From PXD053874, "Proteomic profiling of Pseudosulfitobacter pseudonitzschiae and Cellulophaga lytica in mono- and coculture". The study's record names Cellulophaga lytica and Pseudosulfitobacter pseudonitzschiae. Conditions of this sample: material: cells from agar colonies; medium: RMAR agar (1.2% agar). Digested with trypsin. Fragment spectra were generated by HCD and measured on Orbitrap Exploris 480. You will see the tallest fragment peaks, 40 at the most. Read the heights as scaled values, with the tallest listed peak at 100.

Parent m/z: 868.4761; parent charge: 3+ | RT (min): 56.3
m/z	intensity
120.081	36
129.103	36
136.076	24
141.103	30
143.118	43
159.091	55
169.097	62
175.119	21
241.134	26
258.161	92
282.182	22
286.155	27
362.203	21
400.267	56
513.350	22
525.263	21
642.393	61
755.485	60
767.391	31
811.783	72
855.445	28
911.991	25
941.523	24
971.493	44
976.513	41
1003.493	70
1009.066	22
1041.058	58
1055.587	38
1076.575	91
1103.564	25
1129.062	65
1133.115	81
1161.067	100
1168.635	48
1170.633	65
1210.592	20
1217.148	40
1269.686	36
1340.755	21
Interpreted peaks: immonium F = 120.08; y1-H2O = 129.10; immonium Y = 136.08; a2 = 143.12; internal IPA = 282.18; y4 = 362.20; y5 = 525.26; y7 = 767.39; y16^2 = 911.99; y17^2 = 976.51; y18^2 = 1041.06; y19^2 = 1076.58; y20^2 = 1133.12; y21^2 = 1168.64; y22^2 = 1217.15
Peptide: GIPALAEELQVARDLFILEYTGGK 90%
Mods: none
Molecular formula: C119H191N29O36
Error: +2.2 ppm
Intensity explained: 35%
Cleavages seen: 10 of 23
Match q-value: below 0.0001
Precursor neutral mass: 2602.406 Da
Residues the ladder does not order: G1-I2, L9-I17, L18-E19, T21-K24
Further peaks fit a co-eluting peptide: WVDTVM(+15.99)ELM(+15.99)EAVDNWIELPKR, 3+, precursor 869.43. Ions: y1 = 175.12; b2 = 286.16; y3 = 400.27; y4 = 513.35; y5 = 642.39; y10 = 1269.69